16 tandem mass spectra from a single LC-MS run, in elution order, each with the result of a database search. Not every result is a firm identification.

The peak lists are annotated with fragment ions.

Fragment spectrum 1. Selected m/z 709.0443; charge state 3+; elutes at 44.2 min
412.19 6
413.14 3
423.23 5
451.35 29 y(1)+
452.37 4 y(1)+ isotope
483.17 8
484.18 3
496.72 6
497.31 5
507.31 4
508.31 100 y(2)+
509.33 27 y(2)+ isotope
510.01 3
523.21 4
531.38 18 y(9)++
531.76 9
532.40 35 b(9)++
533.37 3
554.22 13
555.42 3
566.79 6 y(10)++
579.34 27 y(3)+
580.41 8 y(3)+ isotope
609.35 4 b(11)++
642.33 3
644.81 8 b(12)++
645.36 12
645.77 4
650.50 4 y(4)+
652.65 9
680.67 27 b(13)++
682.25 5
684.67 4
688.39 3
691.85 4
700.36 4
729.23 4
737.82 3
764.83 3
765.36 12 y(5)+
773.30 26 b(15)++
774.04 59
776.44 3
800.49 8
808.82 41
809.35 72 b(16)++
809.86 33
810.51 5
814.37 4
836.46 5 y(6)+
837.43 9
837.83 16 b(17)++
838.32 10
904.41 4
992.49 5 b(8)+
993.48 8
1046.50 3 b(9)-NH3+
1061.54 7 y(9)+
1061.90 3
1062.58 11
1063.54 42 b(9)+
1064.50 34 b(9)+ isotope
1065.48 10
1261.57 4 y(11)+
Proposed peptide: [+304.2071]-GNASGTAEAPGAADAAGK[+304.2071] with an M+1 precursor, probability 99%
PTMs: a TMTpro tag on the N-terminus and a TMTpro tag on K18 | Order not fixed by the main ion series: G1-A7, P10-G11

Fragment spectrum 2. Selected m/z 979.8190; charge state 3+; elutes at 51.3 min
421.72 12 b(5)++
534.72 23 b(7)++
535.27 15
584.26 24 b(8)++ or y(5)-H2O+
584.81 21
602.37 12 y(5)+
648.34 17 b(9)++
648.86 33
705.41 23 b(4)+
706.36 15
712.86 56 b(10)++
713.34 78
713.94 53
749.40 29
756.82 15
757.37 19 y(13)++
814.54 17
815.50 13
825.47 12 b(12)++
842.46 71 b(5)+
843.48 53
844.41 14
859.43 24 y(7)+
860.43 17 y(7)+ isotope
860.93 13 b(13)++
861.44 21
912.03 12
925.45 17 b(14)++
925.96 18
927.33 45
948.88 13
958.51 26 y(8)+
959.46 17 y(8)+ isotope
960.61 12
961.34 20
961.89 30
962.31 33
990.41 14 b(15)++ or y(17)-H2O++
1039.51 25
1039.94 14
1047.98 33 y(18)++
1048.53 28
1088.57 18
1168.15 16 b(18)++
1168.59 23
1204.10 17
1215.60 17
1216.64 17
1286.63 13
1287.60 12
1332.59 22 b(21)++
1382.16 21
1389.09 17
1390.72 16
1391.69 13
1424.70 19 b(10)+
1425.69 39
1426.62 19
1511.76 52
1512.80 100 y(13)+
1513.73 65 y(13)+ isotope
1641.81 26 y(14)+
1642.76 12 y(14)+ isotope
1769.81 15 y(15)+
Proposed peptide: [+304.2071]-EAAEHPEVQEPQAQ[+0.9840]EVQEAQEVR with an M+1 precursor, probability 35% or [+304.2071]-EAAEHPEVQEPQ[+0.9840]AQEVQEAQEVR with an M+1 precursor, probability 30% or [+304.2071]-EAAEHPEVQEPQAQEVQEAQEVR with an M+2 precursor, probability 10% or [+304.2071]-EAAEHPEVQEPQAQEVQ[+0.9840]EAQEVR with an M+1 precursor, probability 10%
Either deamidation, or the instrument picked a heavier isotope.

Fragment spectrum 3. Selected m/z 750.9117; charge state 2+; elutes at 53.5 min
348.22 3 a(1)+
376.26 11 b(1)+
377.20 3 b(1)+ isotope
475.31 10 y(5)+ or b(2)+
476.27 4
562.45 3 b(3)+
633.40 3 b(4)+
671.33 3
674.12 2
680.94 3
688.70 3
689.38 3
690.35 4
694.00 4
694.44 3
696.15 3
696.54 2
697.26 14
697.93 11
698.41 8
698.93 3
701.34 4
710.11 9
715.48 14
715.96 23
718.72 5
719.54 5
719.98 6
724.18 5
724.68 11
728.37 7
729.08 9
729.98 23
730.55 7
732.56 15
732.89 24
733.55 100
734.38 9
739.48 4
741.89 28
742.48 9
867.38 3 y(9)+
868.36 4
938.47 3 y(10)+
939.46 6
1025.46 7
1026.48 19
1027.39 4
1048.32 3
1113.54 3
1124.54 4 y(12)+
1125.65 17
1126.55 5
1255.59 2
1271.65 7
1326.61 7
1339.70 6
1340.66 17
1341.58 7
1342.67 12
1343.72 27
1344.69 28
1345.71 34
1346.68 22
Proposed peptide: [+304.2071]-AVSATGSFSAAAR with an M+1 precursor, probability 70%

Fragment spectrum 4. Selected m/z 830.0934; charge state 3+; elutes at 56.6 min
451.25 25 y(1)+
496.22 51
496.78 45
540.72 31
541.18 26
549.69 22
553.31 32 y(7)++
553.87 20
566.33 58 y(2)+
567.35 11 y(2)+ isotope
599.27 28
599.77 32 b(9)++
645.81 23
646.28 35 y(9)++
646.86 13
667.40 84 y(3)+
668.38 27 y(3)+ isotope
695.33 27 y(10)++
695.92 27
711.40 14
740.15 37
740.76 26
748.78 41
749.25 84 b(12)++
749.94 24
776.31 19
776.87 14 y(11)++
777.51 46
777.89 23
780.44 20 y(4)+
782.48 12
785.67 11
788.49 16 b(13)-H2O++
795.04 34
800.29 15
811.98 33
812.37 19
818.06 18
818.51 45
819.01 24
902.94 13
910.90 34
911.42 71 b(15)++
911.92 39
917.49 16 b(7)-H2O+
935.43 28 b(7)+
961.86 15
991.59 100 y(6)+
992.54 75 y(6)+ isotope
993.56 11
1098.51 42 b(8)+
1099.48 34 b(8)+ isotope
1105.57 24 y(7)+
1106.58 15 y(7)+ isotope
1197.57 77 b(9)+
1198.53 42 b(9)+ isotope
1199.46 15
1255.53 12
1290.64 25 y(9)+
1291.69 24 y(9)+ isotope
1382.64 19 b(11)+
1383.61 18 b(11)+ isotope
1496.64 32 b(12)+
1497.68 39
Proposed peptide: [+304.2071]-GGQDDGTYVGQNPNLTDK[+304.2071] with an M+1 precursor, probability 98%
PTMs: a TMTpro tag on the N-terminus and a TMTpro tag on K18 | Order not fixed by the main ion series: G1-T7, G10-Q11, P13-N14

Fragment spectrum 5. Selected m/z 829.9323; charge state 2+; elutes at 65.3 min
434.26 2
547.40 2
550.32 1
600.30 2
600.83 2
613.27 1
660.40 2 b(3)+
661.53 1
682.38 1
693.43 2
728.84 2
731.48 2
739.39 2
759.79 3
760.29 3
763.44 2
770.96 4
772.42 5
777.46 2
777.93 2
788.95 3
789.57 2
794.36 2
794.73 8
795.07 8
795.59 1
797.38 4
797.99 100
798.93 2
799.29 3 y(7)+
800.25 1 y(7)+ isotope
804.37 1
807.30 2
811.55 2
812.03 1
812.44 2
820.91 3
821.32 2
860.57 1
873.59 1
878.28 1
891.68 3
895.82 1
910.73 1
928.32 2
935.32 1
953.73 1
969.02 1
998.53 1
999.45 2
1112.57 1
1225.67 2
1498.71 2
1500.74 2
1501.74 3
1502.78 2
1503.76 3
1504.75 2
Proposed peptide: [+304.2071]-ELLAGAGEYM[+15.9949]AGR with an M+1 precursor, probability 75%

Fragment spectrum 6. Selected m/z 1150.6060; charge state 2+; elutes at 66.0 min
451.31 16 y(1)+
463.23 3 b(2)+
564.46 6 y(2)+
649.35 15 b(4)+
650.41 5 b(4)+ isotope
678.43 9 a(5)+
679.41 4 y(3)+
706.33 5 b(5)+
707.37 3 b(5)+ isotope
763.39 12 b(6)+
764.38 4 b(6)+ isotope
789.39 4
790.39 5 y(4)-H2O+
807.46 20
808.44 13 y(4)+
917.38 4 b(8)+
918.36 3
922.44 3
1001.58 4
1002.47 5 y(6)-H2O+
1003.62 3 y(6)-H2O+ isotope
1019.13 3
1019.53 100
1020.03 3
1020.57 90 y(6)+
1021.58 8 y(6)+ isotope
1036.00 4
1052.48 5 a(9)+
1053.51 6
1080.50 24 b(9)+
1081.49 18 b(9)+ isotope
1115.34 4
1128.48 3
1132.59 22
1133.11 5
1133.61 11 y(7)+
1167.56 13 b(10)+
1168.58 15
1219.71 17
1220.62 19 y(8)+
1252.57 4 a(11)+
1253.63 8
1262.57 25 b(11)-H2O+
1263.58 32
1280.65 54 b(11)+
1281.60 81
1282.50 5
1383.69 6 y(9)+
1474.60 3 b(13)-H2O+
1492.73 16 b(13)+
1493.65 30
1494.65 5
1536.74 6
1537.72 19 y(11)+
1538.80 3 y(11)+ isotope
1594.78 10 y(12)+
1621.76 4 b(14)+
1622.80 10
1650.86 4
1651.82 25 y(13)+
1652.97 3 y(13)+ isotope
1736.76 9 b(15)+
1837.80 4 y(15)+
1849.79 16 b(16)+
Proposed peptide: [+304.2071]-GTGEGGPGYSIPDEN[+0.9840]LK[+304.2071], probability 55% or [+304.2071]-GTGEGGPGYSIPDENLK[+304.2071] with an M+1 precursor, probability 35%
Either deamidation, or the instrument picked a heavier isotope.

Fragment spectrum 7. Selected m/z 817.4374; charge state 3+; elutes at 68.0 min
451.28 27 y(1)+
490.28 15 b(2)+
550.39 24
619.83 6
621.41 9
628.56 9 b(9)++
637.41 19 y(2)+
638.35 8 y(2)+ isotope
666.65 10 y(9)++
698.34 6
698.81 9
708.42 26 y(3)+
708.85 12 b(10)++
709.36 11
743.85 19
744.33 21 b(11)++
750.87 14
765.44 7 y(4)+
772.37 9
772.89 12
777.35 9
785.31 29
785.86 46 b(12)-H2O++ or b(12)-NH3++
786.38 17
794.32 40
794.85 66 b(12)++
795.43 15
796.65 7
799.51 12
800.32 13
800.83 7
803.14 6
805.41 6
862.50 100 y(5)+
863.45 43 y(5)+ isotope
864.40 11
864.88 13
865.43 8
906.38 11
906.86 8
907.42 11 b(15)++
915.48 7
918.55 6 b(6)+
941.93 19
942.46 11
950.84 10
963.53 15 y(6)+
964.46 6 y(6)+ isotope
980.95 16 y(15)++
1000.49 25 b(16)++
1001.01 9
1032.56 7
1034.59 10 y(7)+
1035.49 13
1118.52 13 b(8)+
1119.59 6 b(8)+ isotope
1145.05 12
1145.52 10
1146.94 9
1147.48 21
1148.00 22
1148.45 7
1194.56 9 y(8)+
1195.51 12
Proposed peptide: [+304.2071]-ANPPAYLSHC[+57.0215]ATPGAWK[+304.2071] with an M+1 precursor, probability 98%
PTMs: a TMTpro tag on the N-terminus, carbamidomethylation on C10 and a TMTpro tag on K17 | Order not fixed by the main ion series: A1-N2, P3-Y6, L7-S8

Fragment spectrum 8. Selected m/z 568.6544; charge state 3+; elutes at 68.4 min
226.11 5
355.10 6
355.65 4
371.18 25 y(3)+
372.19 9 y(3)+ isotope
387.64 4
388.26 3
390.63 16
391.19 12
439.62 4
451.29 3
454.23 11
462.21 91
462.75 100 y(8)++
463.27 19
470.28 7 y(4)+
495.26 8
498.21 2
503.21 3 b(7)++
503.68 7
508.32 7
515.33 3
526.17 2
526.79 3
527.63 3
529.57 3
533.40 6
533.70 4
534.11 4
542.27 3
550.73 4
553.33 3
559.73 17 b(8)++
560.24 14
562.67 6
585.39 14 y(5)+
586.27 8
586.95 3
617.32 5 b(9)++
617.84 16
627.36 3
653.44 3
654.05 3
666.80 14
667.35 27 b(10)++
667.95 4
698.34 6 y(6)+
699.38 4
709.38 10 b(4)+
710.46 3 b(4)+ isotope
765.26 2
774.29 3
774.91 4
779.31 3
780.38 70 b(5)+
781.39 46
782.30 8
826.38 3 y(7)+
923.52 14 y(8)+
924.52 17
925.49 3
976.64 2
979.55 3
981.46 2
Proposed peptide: [+304.2071]-SPYGAPQLDVPVR with an M+1 precursor, probability 99%
PTMs: a TMTpro tag on the N-terminus | Order not fixed by the main ion series: S1-G4, P11-R13

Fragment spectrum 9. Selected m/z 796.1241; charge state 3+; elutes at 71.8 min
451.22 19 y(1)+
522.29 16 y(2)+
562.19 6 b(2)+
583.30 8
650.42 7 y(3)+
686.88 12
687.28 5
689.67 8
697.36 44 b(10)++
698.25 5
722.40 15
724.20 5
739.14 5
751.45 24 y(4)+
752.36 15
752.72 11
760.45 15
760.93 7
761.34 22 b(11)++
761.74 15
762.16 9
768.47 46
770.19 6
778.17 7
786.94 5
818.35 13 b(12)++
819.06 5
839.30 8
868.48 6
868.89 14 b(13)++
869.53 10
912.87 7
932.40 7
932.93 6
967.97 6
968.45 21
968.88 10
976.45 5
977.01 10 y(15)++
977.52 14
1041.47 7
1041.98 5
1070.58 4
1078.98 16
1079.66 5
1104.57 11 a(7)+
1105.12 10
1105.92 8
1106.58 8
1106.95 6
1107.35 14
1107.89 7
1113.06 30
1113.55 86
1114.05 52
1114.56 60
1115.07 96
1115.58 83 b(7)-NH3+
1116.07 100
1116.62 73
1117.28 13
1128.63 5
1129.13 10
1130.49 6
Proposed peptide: [+304.2071]-EQFGRPIGGFQLTQAK[+304.2071] with an M+1 precursor, probability 98%
PTMs: a TMTpro tag on the N-terminus and a TMTpro tag on K16 | Order not fixed by the main ion series: F3-F10

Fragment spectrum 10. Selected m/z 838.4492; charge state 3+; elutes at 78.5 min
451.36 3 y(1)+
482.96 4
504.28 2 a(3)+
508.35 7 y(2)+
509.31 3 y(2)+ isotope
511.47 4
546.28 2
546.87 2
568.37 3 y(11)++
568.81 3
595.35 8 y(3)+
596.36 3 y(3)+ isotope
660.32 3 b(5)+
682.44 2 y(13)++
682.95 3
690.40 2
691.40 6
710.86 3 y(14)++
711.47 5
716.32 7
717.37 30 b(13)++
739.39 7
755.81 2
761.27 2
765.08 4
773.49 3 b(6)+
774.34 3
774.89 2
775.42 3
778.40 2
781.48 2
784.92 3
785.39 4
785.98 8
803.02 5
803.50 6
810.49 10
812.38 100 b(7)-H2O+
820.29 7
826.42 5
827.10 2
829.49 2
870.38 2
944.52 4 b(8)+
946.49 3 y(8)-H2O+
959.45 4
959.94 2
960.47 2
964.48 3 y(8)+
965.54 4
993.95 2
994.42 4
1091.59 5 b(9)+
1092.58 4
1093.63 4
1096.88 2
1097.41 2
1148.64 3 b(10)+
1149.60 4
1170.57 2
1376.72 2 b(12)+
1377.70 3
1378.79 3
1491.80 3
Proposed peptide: [+304.2071]-GLGGALGNFGPMGGGPSGGASGK[+304.2071] with an M+2 precursor, probability 99%
PTMs: a TMTpro tag on the N-terminus and a TMTpro tag on K23 | Order not fixed by the main ion series: G1-A5, G7-N8, P11-M12, P16-A20

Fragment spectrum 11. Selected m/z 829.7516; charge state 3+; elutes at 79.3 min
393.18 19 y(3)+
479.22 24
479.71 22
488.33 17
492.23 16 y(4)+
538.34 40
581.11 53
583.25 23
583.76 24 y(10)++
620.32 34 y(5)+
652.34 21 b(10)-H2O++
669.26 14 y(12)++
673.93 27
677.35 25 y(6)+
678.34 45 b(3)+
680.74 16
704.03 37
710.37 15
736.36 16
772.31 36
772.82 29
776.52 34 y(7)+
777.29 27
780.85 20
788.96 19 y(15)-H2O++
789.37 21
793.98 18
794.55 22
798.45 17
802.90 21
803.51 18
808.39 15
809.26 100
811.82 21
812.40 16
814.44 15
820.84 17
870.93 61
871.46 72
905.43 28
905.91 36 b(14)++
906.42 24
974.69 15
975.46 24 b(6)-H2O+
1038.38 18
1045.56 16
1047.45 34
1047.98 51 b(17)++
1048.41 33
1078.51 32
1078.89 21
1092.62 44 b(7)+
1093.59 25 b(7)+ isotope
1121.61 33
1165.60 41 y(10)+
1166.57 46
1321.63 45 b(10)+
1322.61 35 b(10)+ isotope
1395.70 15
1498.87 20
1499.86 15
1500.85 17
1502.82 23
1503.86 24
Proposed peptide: [+304.2071]-EEDITTVGGDPYEVGQVFAR with an M+1 precursor, probability 99%
PTMs: a TMTpro tag on the N-terminus | Order not fixed by the main ion series: E1-D3, I4-V7, G9-D10, P11-E13, F18-R20

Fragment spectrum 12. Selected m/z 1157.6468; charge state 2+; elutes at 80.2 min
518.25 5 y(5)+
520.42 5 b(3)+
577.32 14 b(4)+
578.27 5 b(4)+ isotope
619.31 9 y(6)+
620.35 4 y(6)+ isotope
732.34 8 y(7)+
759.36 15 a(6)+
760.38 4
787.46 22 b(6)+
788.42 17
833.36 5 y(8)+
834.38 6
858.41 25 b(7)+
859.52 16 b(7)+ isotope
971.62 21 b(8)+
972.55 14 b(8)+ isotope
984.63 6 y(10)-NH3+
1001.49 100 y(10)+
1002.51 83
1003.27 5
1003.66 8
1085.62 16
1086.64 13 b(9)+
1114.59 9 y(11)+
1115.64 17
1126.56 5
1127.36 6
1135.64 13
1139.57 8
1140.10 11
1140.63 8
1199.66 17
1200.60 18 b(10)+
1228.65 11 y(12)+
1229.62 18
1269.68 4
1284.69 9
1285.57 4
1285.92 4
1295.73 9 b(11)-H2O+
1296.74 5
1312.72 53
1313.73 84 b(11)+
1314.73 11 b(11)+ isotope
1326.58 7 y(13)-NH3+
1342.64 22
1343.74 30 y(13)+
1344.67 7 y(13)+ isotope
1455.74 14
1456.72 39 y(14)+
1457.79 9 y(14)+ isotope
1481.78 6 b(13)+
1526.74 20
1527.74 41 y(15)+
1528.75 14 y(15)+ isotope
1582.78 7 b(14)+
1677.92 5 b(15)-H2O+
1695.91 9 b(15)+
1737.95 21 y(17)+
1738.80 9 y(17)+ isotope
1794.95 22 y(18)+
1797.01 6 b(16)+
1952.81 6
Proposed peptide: [+304.2071]-GGTGPIALN[+0.9840]NLPATLTSQGAR, probability 50% or [+304.2071]-GGTGPIALNN[+0.9840]LPATLTSQGAR, probability 40%

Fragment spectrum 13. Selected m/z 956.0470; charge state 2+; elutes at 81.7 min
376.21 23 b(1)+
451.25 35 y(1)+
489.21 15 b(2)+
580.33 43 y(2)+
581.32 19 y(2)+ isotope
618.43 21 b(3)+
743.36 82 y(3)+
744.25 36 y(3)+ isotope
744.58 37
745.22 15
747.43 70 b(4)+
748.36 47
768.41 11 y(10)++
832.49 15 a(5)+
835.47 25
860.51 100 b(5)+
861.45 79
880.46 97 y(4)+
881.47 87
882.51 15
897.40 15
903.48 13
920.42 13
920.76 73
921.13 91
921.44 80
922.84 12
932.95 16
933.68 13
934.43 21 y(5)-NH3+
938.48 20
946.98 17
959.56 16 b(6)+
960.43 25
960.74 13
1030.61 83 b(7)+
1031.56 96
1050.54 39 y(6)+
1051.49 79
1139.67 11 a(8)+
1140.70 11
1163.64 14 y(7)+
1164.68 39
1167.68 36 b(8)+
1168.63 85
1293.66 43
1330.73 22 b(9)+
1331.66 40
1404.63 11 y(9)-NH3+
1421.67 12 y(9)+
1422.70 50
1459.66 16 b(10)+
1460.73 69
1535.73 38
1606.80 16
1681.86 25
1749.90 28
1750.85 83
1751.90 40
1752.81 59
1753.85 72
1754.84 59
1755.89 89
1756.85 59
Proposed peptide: [+304.2071]-AIEEIVAHYEK[+304.2071] with an M+1 precursor, probability 99%
PTMs: a TMTpro tag on the N-terminus and a TMTpro tag on K11 | Order not fixed by the main ion series: none

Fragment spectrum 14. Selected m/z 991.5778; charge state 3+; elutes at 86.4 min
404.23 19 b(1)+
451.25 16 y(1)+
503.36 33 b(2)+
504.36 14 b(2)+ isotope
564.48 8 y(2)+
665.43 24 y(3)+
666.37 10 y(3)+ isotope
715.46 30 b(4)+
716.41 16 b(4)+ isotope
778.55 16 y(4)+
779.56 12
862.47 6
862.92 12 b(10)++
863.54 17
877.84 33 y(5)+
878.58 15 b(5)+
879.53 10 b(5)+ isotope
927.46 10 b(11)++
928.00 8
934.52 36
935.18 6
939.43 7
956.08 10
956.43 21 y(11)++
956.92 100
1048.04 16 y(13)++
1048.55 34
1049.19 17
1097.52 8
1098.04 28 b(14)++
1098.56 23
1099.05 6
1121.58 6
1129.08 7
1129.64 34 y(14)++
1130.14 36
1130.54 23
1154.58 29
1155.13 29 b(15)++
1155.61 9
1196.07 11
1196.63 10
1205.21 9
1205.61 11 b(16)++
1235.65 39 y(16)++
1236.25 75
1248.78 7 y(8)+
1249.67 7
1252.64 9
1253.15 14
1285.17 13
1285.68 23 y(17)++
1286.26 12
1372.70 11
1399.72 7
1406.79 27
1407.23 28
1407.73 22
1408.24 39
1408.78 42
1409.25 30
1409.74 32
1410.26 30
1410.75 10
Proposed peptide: [+304.2071]-VVPDYPSN[+0.9840]K[+304.2071]DELEVITLK[+304.2071], probability 90%
PTMs: a TMTpro tag on the N-terminus, deamidation on N8, a TMTpro tag on K9 and a TMTpro tag on K18 | Error: +5.9 ppm | Order not fixed by the main ion series: P3-D4, P6-S7, N8-D10, L12-E13

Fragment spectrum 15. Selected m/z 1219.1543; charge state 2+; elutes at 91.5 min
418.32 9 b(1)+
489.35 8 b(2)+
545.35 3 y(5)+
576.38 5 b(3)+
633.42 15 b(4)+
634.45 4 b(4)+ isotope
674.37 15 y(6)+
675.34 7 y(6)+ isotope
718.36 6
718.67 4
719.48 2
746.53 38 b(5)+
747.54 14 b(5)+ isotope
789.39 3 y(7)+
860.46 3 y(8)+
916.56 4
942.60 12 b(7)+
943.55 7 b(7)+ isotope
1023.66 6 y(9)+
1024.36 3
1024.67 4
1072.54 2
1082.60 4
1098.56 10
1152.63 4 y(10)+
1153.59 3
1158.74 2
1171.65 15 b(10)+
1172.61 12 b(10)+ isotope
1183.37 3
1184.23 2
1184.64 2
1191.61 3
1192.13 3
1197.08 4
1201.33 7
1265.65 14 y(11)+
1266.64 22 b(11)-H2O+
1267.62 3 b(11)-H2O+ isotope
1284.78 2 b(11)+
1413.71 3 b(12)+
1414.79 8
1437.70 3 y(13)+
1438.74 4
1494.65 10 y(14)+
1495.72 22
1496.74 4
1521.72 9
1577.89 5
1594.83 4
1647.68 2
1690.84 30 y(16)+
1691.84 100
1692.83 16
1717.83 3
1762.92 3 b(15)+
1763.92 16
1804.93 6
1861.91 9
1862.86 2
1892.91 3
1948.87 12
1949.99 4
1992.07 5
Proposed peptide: [+304.2071]-LASGLPVGGDLEYADEVTLGR with an M+1 precursor, probability 99%
PTMs: a TMTpro tag on the N-terminus | Order not fixed by the main ion series: P6-V7, G9-D10, V17-R21

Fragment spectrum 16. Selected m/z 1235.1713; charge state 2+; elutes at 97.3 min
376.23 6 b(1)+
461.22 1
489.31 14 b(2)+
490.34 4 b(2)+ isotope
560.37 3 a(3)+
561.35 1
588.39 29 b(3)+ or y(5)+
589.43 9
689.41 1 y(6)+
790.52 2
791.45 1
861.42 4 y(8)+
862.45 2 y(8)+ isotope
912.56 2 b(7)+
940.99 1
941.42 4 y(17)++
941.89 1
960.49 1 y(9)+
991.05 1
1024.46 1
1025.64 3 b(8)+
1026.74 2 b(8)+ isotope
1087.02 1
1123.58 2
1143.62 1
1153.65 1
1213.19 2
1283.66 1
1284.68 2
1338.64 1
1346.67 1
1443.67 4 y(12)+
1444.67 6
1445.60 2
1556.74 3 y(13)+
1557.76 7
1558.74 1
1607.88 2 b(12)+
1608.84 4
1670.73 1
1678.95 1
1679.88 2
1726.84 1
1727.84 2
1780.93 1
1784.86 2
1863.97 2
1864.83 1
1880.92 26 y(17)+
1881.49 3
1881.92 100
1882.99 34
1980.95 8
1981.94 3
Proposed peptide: [+304.2071]-ALVPGGILC[+57.0215]C[+57.0215]YVATTTQLAR with an M+1 precursor, probability 65% or [+304.2071]-ALVPGGILC[+57.0215]C[+57.0215]YVATTTQ[+0.9840]LAR, probability 30%
Either deamidation, or the instrument picked a heavier isotope.

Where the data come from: This sample is of Streptomyces formicae origin. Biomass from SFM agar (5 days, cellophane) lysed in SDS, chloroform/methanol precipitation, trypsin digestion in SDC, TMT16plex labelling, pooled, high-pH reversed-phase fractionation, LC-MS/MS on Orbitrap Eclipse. The sample: material: whole-cell biomass; medium: SFM agar; time: 5 days growth. Protease used: trypsin. Precursors were fragmented using CID; instrument: Orbitrap Eclipse. Low-resolution MS/MS; allow 0.5 m/z on fragment masses.